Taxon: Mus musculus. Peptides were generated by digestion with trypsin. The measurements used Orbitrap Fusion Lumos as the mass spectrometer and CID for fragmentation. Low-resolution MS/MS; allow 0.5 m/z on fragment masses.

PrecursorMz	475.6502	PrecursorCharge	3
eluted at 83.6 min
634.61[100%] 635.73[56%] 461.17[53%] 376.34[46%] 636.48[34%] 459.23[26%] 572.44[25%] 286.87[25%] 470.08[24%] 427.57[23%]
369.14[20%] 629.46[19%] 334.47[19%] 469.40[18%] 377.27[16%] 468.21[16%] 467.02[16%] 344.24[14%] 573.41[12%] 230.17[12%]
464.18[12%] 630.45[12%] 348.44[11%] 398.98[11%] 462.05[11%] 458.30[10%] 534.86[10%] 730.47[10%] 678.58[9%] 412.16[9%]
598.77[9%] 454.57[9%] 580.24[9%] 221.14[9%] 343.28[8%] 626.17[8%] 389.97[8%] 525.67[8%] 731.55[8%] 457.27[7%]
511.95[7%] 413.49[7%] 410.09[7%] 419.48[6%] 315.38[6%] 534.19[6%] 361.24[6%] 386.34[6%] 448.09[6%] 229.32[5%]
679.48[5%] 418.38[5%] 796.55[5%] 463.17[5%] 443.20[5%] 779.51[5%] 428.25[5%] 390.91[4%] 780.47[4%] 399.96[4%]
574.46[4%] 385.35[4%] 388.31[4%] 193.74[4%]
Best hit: (tmt)-RVPLTGPVK(tmt)
Certainty: very likely
Modified residues: a TMT 6/10/11-plex tag on the N-terminus and a TMT 6/10/11-plex tag on K9
Calculated mass: 1423.9281 Da
Error: +0.5 ppm
Share of listed intensity explained: 29%
Bonds covered: 5 of 8
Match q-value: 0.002
Order not fixed by the main ion series: V2-L4, P7-V8
Ions assigned: 193.74 b1++, 286.87 y3++, 315.38 y4++, 348.44 b4++, 376.34 y1+, 377.27 y1+ 13C, 386.34 b1+, 389.97 b5-H2O++, 398.98 b5++, 427.57 b6++, 458.30 y2-NH3+, 467.02 b7-H2O++, 525.67 b8++, 572.44 y3+, 573.41 y3+ 13C, 629.46 y4+, 730.47 y5+, 796.55 b5+